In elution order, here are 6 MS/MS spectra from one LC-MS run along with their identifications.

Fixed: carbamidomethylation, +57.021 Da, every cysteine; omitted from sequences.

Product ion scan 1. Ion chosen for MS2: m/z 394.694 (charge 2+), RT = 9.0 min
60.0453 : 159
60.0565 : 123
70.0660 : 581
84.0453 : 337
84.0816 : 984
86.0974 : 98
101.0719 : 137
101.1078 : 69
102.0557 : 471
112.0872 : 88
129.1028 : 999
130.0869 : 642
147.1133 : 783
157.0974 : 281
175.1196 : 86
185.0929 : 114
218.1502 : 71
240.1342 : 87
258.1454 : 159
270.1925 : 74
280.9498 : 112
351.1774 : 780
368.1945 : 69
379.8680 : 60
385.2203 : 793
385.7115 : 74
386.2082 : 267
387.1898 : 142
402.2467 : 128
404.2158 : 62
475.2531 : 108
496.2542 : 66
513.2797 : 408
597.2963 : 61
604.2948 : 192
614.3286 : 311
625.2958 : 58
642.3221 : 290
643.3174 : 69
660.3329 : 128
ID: SPEEQAK (95%)
Backbone bonds with an ion: 5 of 6
Explained peaks:
| m/z | ion |
|---|---|
| 147.1133 | y1+ |
| 218.1502 | y2+ |
| 475.2531 | y4+ |
| 604.2948 | y5+ |
| 351.1774 | y6++ |
| 185.0929 | b2+ |
| 129.1028 | y1-H2O+ |
| 130.0869 | y1-NH3+ |
| 60.0453 | a1+ |
| 157.0974 | a2+ |
| 70.0660 | immonium P |
| 84.0453 | immonium E-H2O |
| 84.0816 | immonium K-NH3 |
| 101.0719 | immonium Q |
| 101.1078 | immonium K |
| 102.0557 | immonium E |

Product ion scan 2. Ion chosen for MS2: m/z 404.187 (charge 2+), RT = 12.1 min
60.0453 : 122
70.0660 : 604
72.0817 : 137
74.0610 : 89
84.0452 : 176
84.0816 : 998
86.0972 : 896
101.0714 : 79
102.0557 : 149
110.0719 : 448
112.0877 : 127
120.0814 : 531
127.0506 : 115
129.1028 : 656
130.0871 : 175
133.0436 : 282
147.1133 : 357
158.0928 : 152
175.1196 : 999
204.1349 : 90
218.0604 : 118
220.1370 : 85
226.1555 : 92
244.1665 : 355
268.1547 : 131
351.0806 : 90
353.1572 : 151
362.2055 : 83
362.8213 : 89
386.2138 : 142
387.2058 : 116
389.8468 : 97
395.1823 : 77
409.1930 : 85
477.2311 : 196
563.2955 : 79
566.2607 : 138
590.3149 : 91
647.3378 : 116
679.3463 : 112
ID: CGLDNTK (99%)
Backbone bonds with an ion: 5 of 6
Explained peaks:
| m/z | ion |
|---|---|
| 147.1133 | y1+ |
| 362.2055 | y3+ |
| 477.2311 | y4+ |
| 590.3149 | y5+ |
| 647.3378 | y6+ |
| 218.0604 | b2+ |
| 129.1028 | y1-H2O+ |
| 130.0871 | y1-NH3+ |
| 133.0436 | a1+ |
| 395.1823 | precursor-H2O++ |
| 74.0610 | immonium T |
| 84.0816 | immonium K-NH3 |
| 86.0972 | immonium L/I |

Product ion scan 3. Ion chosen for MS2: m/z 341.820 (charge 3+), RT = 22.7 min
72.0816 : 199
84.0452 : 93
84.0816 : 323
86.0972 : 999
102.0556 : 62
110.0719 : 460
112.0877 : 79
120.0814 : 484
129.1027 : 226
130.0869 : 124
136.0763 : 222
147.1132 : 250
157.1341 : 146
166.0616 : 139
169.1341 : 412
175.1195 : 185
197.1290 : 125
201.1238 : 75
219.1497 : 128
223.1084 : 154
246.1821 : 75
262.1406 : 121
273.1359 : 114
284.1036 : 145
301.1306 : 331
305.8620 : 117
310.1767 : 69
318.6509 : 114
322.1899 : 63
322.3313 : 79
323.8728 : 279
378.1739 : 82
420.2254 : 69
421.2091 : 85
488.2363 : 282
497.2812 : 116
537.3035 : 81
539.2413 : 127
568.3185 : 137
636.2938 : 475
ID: SYHPGCFR (98%)
Backbone bonds with an ion: 4 of 7
Explained peaks:
| m/z | ion |
|---|---|
| 175.1195 | y1+ |
| 322.1899 | y2+ |
| 539.2413 | y4+ |
| 636.2938 | y5+ |
| 318.6509 | y5++ |
| 223.1084 | a2+ |
| 110.0719 | immonium H |
| 112.0877 | immonium R-NH3 |
| 120.0814 | immonium F |
| 136.0763 | immonium Y |

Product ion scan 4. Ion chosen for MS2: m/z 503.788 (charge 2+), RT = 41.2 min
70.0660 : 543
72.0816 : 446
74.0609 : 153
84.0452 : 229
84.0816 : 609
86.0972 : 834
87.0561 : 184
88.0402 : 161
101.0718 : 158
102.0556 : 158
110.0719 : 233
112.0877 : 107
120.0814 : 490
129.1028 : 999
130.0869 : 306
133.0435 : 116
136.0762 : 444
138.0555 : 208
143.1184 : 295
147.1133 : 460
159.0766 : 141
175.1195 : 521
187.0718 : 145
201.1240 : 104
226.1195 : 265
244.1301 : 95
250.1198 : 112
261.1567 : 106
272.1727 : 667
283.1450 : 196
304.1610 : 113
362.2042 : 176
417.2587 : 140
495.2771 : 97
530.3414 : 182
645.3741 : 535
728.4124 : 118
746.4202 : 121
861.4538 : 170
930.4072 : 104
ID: RFLLDTNK (99%)
Backbone bonds with an ion: 5 of 7
Explained peaks:
| m/z | ion |
|---|---|
| 147.1133 | y1+ |
| 261.1567 | y2+ |
| 362.2042 | y3+ |
| 417.2587 | b3+ |
| 530.3414 | b4+ |
| 645.3741 | b5+ |
| 746.4202 | b6+ |
| 129.1028 | y1-H2O+ |
| 130.0869 | y1-NH3+ |
| 244.1301 | y2-NH3+ |
| 728.4124 | b6-H2O+ |
| 495.2771 | precursor-NH3++ |
| 74.0609 | immonium T |
| 84.0816 | immonium K-NH3 |
| 86.0972 | immonium L/I |
| 87.0561 | immonium N |
| 88.0402 | immonium D |
| 112.0877 | immonium R-NH3 |
| 120.0814 | immonium F |

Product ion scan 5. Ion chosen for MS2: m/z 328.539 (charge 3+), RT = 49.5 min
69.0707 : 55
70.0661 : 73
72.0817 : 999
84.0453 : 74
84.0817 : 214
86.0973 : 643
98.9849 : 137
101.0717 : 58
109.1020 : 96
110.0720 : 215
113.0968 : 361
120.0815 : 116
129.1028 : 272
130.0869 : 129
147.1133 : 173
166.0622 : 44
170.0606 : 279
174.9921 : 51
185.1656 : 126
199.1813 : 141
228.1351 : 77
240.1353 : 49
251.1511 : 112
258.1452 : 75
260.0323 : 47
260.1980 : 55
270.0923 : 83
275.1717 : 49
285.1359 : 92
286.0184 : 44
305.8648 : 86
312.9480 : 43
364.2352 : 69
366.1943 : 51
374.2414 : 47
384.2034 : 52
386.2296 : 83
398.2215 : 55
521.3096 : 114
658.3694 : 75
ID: VLLHFVQK (99%)
Backbone bonds with an ion: 6 of 7
Explained peaks:
| m/z | ion |
|---|---|
| 147.1133 | y1+ |
| 275.1717 | y2+ |
| 374.2414 | y3+ |
| 521.3096 | y4+ |
| 658.3694 | y5+ |
| 386.2296 | y6++ |
| 129.1028 | y1-H2O+ |
| 130.0869 | y1-NH3+ |
| 258.1452 | y2-NH3+ |
| 185.1656 | a2+ |
| 228.1351 | internal VQ |
| 251.1511 | internal LH |
| 285.1359 | internal HF |
| 364.2352 | internal LLH |
| 384.2034 | internal HFV |
| 398.2215 | internal LHF |
| 72.0817 | immonium V |
| 84.0453 | immonium Q-NH3 |
| 84.0817 | immonium K-NH3 |
| 86.0973 | immonium L/I |
| 101.0717 | immonium Q |
| 110.0720 | immonium H |
| 120.0815 | immonium F |

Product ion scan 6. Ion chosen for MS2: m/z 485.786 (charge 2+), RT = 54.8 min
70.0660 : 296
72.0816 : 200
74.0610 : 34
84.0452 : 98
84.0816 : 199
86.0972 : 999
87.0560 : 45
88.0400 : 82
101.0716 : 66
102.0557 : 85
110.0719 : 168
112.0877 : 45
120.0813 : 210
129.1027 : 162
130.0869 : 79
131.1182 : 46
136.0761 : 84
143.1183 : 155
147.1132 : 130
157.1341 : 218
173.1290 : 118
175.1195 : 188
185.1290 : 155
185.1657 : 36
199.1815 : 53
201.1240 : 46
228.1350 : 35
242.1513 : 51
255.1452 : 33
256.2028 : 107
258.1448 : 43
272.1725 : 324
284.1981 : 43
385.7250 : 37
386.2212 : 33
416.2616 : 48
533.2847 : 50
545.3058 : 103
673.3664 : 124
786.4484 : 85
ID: ALLQELQR (99%)
Backbone bonds with an ion: 5 of 7
Explained peaks:
| m/z | ion |
|---|---|
| 175.1195 | y1+ |
| 416.2616 | y3+ |
| 545.3058 | y4+ |
| 673.3664 | y5+ |
| 786.4484 | y6+ |
| 185.1290 | b2+ |
| 157.1341 | a2+ |
| 84.0452 | immonium E-H2O |
| 86.0972 | immonium L/I |
| 101.0716 | immonium Q |
| 102.0557 | immonium E |
| 112.0877 | immonium R-NH3 |

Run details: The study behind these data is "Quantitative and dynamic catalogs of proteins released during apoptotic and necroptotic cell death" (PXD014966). Species of origin: Homo sapiens. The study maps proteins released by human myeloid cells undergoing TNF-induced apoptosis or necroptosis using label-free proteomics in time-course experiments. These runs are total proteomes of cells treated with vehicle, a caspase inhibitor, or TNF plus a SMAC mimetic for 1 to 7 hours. Recorded for this sample: time: 3 h; method: label-free. The enzyme used for digestion was trypsin. Fragmented by HCD.